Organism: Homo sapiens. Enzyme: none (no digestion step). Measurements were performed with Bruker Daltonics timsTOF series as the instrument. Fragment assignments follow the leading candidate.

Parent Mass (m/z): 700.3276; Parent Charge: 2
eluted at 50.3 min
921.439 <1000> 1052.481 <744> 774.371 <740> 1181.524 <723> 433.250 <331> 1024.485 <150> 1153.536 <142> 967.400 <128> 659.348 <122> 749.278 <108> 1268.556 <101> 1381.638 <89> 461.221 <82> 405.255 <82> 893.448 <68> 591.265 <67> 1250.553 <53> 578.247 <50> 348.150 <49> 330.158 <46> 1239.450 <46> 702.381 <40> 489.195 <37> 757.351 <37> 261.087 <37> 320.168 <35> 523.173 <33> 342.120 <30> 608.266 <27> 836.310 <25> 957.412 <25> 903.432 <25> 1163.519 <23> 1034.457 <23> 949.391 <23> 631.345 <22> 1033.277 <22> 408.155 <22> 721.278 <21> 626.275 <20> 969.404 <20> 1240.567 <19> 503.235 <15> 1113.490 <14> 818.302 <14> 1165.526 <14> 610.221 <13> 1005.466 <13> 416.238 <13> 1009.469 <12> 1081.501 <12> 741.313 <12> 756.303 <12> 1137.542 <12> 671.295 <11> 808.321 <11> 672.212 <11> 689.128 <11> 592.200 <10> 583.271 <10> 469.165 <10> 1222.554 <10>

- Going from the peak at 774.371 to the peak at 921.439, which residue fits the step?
  It works out to 147.068, which fits phenylalanine (F) (residue mass 147.068).

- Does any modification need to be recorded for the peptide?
  The answer is no.

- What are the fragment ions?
  y5 = 626.275; y6 = 741.313; y8 = 967.400; b2 = 320.168; b3 = 433.250; b5 = 659.348; b6 = 774.371; b7 = 921.439; b7++ = 461.221; b8 = 1052.481; b9 = 1181.524; b9++ = 591.265; b10 = 1268.556; y3-H2O = 330.158; y5-H2O = 608.266; y8-H2O = 949.391; b6-NH3 = 757.351; b7-H2O = 903.432; b8-H2O = 1034.457; b9-H2O = 1163.519; b10-H2O = 1250.553; a3 = 405.255; a5 = 631.345; a7 = 893.448; a8 = 1024.485; a9 = 1153.536; a10 = 1240.567; int. ME = 261.087; int. FME = 408.155; int. PEDF = 489.195; int. PEDFME = 749.278

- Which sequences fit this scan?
  * RYLPEDFMESL, probability 99%

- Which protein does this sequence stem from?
  Protein-tyrosine kinase 2-beta (PTK2B, Q14289), residues 134 to 144.

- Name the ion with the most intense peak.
  The ion b7 gives the peak at m/z 921.439; it corresponds to the first 7 residues (RYLPEDF), charge 1+.

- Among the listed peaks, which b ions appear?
  b2, b3, b5, b6, b7, b8, b9 and b10.

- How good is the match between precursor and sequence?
  That is an error of -5.9 ppm, since the calculated m/z is 700.3318.